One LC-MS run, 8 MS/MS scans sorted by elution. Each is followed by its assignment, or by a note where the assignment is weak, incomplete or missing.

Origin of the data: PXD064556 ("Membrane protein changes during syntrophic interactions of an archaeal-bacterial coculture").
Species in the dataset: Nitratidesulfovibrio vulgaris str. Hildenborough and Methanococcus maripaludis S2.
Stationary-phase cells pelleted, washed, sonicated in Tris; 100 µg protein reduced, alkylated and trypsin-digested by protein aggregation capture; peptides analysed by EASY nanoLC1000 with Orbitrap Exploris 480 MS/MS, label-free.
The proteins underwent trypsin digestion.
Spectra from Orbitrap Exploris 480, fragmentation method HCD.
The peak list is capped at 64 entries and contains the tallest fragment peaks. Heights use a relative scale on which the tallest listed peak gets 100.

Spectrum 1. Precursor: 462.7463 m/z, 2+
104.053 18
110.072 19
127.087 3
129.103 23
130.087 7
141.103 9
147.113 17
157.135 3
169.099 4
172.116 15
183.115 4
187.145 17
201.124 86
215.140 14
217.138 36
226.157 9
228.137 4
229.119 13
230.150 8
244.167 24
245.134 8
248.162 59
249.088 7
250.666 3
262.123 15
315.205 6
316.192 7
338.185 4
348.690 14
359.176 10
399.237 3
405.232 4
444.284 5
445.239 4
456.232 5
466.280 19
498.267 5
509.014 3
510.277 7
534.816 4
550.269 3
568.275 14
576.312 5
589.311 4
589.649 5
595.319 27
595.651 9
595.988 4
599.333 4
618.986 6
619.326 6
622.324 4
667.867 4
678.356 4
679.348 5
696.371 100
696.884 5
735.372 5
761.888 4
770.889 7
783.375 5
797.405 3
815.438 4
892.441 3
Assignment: DITEYRK
Conf.: fairly high, 85%
Other contenders: none of these (very low, 15%)
Formula: C40H65N11O14
Explained intensity: 42%
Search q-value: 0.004
Annotation:
696.371,y5
201.124,a2
595.319,y4
129.103,y1-H2O
466.280,y3
147.113,y1
348.690,y5 2+
229.119,b2
130.087,y1-NH3
679.348,y5-NH3
405.232,y6 2+
678.356,y5-H2O

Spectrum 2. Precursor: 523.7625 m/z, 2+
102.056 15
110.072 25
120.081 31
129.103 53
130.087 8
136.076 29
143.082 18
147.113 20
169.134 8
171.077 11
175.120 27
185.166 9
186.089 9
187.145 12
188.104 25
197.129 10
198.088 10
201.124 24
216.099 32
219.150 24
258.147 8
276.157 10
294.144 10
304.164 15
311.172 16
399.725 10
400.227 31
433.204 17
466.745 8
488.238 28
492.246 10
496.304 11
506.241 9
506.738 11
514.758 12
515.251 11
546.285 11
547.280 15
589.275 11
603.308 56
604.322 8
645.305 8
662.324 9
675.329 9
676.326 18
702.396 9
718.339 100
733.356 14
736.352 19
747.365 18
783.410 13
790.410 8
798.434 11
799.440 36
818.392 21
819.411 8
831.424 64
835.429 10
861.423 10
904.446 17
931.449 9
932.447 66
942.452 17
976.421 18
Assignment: NTLDGIEER
Conf.: high, 99%
Other contenders: none in contention
Formula: C42H71N13O18
Explained intensity: 34%
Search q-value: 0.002
Annotation:
718.339,y6
831.424,y7
603.308,y5
216.099,b2
175.120,y1
188.104,a2
433.204,y3
311.172,b3-H2O
102.056,immonium E
304.164,y2
514.758,p-H2O 2+
546.285,y4
515.251,p-NH3 2+
198.088,b2-H2O
466.745,y8 2+

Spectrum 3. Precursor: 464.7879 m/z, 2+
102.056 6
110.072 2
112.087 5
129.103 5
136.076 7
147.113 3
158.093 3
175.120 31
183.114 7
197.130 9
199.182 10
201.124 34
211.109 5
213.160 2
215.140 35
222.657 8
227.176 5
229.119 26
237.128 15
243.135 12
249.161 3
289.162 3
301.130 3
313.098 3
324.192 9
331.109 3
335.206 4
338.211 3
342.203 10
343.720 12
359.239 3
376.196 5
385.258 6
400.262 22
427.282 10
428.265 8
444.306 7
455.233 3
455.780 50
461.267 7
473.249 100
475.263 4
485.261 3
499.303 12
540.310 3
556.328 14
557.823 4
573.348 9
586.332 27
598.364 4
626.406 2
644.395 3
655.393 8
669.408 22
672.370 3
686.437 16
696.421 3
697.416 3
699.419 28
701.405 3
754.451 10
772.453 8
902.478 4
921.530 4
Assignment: EILELRR
Conf.: low, 60%
Other contenders: EIIELRR (very low, 25%); none of these (very low, 15%)
Annotation under the best match:
455.780,p-H2O 2+
215.140,a2
175.120,y1
400.262,y6 2+
669.408,y5-NH3
686.437,y5
556.328,y4-NH3
343.720,y5 2+
243.135,b2
427.282,y3-NH3
754.451,b6
573.348,y4
444.306,y3
102.056,a1
112.087,immonium R-NH3
335.206,y5-NH3 2+
338.211,b3-H2O
158.093,y1-NH3
485.261,b4
Probably mixed in: EVILPSGGR, 2+, precursor 464.27. Ions: b2 229.119, y3 289.162, b3 342.203, y4 376.196, y5 473.249, y6 586.332, y7 699.419

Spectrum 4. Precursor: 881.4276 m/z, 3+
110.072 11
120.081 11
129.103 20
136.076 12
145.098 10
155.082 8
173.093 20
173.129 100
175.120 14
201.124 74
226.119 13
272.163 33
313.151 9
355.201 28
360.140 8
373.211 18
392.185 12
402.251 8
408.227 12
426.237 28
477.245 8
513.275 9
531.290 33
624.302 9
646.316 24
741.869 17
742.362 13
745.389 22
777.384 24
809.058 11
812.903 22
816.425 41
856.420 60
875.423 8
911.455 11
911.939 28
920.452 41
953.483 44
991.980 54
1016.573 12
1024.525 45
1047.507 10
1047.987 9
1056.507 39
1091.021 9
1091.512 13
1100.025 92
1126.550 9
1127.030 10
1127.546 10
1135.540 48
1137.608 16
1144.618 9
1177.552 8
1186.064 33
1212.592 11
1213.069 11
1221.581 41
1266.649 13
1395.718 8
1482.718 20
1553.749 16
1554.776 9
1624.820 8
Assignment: unassigned

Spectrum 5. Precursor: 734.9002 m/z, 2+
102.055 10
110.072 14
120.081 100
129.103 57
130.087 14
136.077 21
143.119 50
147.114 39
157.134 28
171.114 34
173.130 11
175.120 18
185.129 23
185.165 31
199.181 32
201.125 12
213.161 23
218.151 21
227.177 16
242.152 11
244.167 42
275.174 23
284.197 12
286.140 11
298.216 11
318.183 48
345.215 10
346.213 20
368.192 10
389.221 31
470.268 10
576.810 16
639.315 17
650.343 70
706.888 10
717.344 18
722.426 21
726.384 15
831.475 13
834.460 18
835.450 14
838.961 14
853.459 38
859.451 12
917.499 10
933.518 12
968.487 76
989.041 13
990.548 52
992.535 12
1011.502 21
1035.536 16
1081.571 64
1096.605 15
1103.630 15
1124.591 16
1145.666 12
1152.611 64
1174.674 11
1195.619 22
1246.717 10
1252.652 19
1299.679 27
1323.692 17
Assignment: no confident match

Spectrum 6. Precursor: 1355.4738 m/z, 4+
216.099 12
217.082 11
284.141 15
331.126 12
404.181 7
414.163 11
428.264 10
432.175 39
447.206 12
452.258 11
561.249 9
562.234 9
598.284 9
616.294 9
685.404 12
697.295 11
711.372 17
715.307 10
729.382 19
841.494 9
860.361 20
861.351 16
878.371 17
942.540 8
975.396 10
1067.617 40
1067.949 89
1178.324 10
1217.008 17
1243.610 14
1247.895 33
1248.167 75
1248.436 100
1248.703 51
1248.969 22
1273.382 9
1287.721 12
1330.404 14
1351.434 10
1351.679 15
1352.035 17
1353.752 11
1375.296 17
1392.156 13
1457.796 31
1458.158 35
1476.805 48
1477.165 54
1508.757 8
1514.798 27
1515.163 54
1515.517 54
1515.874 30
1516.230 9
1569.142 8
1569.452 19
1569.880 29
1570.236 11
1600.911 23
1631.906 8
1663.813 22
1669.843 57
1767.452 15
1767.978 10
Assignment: none found

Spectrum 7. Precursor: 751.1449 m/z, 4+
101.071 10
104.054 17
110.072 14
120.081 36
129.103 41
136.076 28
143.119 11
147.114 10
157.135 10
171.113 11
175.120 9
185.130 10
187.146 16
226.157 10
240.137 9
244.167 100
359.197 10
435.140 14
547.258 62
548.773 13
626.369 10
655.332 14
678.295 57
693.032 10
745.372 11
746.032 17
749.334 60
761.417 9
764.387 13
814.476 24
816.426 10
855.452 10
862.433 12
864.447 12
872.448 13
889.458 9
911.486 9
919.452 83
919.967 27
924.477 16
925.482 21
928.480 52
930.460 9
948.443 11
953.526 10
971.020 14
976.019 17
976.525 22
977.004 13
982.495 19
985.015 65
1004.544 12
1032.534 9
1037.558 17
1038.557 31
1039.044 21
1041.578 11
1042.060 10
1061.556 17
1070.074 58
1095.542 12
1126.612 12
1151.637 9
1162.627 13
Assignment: not identified

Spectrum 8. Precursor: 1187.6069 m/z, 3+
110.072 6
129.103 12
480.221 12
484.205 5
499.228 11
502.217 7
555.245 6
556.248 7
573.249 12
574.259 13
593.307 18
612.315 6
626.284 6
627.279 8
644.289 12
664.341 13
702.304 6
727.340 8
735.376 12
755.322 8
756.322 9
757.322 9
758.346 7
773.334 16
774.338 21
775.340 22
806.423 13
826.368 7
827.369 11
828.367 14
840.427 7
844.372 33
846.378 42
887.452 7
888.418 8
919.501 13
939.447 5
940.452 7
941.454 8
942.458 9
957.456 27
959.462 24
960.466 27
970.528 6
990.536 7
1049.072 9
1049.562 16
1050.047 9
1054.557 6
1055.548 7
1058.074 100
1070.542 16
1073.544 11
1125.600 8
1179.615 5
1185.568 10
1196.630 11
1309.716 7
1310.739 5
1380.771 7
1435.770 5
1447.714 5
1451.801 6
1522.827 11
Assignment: no peptide assigned